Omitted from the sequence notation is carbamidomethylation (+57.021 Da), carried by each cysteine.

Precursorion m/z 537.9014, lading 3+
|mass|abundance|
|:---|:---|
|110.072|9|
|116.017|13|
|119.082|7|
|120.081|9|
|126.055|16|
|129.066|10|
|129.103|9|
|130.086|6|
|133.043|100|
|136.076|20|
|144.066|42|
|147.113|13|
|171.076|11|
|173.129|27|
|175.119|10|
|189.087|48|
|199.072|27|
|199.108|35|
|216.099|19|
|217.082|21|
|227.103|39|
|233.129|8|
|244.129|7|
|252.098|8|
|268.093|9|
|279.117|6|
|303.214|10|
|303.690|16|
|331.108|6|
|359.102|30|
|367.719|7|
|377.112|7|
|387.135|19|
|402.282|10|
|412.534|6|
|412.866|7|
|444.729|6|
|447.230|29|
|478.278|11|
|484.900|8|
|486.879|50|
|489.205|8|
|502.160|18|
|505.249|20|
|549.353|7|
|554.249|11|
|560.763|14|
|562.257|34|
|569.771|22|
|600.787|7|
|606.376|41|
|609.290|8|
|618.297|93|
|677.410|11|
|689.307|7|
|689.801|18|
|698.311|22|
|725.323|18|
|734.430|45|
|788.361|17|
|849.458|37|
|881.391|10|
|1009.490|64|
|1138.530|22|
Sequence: DTCPECDGAGFVRK (confidence 0.99)
Molecular formula: C65H102N20O24S2
Calculated monoisotopic mass: 1610.6817 Da
Explained intensity: 67%
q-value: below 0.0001
Measured neutral mass: 1610.682 Da
Residues whose order the peaks leave open: D1-T2
Assignments: immonium F 120.081 | int(GA) 129.066 | y1-H2O 129.103 | y1-NH3 130.086 | immonium C(cam) 133.043 | y1 147.113 | a2 189.087 | b2-H2O 199.072 | int(PE-CO) 199.108 | b2 217.082 | int(PE) 227.103 | y2 303.214 | y5(2+) 303.690 | b3-H2O 359.102 | y7(2+) 367.719 | b3 377.112 | int(CPE) 387.135 | y3 402.282 | y11(3+) 412.534 | y11(3+) iso1 412.866 | int(PECD) 502.160 | y9(2+) 505.249 | y4 549.353 | y10-H2O(2+) 560.763 | y10(2+) 569.771 | y5 606.376 | y11-H2O(2+) 609.290 | y11(2+) 618.297 | y6 677.410 | y12-H2O(2+) 689.307 | y12-NH3(2+) 689.801 | y12(2+) 698.311 | y7 734.430 | y8 849.458 | y9 1009.490 | y10 1138.530

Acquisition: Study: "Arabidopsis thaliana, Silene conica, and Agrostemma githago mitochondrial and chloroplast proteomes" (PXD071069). Sample details: organism: Arabidopsis thaliana; strain: Col-0; material: purified chloroplasts from rosette leaves; time: about 9 weeks after sowing; medium: potting mix, short day (10 h light); extract: PreOmics iST lysis, S-trap tryptic digest. Proteins were proteolysed with trypsin. Acquisition details: instrument Q Exactive HF, fragmentation HCD.